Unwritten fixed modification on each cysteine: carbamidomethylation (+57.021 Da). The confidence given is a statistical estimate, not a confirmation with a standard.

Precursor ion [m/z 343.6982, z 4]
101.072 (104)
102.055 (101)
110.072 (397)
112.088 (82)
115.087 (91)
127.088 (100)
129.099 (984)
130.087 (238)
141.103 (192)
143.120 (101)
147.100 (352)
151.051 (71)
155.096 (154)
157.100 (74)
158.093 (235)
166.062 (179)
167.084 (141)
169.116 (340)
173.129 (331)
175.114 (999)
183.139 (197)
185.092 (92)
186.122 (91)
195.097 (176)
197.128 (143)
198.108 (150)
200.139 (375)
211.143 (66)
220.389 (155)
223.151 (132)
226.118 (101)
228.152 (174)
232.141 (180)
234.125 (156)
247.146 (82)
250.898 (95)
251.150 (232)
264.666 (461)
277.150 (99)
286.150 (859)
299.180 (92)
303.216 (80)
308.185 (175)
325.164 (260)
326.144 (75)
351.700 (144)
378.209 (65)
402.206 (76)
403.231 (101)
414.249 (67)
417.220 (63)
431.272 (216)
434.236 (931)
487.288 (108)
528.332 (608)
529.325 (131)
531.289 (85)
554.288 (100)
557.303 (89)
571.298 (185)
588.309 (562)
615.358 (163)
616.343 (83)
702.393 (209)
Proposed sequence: KVQTNVSSPQKR
Chance of being right: 90%
Other contenders: none
Formula: C57H102N20O19
Monoisotopic mass: 1370.7630 Da
Precursor mass error: +0.5 ppm
Share of listed intensity explained: 20%
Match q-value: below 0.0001
Protein: Small ribosomal subunit protein uS12 (rpsL, P0A4A7)
Protein's organism: Streptococcus pneumoniae
Order taken from the database: K1-V6, K11-R12
Peak annotations: imm(Q) = 101.072; imm(R-NH3) = 112.088; y1-NH3 = 158.093; b2-NH3 = 211.143; y4++ = 264.666; y5-H2O++ = 299.180; y2 = 303.216; y5++ = 308.185; y6++ = 351.700; y3-NH3 = 414.249; y3 = 431.272; y4 = 528.332; b5-NH3 = 554.288; y5 = 615.358; y6 = 702.393

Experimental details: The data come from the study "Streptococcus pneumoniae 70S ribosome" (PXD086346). Derived from Streptococcus pneumoniae TIGR4. The study checks for ribosomal protein bL27 and its N-terminal processing in purified 70S ribosomes of Streptococcus pneumoniae. Ribosomes from wild-type TIGR4 are compared with those from a TIGR4 mutant lacking the Prp protease, one run each. Sample conditions: strain: TIGR4; material: purified 70S ribosome; genotype: wild type; extract: in-gel trypsin digest, three gel slices. Digestion: trypsin. Mass spectrometer used: Q Exactive HF.